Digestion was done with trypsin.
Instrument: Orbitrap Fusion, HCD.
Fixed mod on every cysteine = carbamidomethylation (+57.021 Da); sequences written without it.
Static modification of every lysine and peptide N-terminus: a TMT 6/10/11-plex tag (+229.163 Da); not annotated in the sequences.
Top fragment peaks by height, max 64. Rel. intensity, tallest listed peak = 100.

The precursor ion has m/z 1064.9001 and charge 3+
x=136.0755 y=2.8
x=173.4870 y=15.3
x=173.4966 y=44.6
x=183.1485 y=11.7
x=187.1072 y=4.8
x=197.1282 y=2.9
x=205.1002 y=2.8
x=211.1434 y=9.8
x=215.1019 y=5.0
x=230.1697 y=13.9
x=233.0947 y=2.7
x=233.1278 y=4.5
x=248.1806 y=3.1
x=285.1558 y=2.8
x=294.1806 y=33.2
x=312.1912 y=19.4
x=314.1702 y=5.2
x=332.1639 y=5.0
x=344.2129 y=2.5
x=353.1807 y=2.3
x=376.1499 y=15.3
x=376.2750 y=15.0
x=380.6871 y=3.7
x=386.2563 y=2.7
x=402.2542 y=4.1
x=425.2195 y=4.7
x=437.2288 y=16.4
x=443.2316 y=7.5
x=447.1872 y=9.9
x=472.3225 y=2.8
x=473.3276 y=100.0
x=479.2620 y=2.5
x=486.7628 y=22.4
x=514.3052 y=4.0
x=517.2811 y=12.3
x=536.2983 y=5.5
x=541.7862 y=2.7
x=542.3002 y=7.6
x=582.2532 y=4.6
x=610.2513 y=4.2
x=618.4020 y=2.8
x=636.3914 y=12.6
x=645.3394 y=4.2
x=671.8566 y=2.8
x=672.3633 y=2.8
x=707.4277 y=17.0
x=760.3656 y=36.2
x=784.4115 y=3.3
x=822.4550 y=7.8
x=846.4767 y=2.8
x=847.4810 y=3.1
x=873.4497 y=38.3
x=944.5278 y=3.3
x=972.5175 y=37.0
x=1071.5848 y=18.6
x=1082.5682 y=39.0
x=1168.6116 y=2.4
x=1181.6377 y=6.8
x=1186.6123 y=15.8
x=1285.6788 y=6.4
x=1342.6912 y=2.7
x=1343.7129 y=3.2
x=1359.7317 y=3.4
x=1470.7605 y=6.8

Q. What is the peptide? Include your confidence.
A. TADQDLVVDVGQPLTMVVPYDAYPK
P(correct): 99%

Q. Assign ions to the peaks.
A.
ion	m/z
y2	473.33
y7	1082.57
b6	873.45
b7	972.52
b5	760.37
int(PLT-H2O)	294.18
int(PLT)	312.19
b8	1071.58
y4	707.43
b9	1186.61
int(PYD)	376.15
y1	376.28
intact tag	230.17
y3	636.39
b3	517.28
int(PL-CO)	183.15
int(PYDA)	447.19
int(PL)	211.14
y5	822.46
int(PLTMV)	542.30
int(PLTM)	443.23
b12	1470.76
y8	1181.64
b10	1285.68
int(VVD)	314.17
int(TMV)	332.16
int(VD)	215.10
int(VD-CO)	187.11
b4	645.34
int(PYDAY)	610.25
b2	402.25
a7	944.53
int(VP)	197.13
int(VGQ)	285.16
int(TM-CO)	205.10
imm Y	136.08
int(TM)	233.09
b11	1342.69
y7++	541.79
b9-H2O	1168.61

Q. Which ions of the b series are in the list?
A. b2, b3, b4, b5, b6, b7, b8, b9, b10, b11 and b12.

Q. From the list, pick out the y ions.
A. y1, y2, y3, y4, y5, y7 and y8.

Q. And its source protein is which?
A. Titin (A0A480SN35), residues 7779 to 7803; the same sequence is also encoded elsewhere (other genes: 18).

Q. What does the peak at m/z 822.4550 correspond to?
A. That's y5 at m/z 822.4550, in other words the last 5 residues (DAYPK), charge 1+.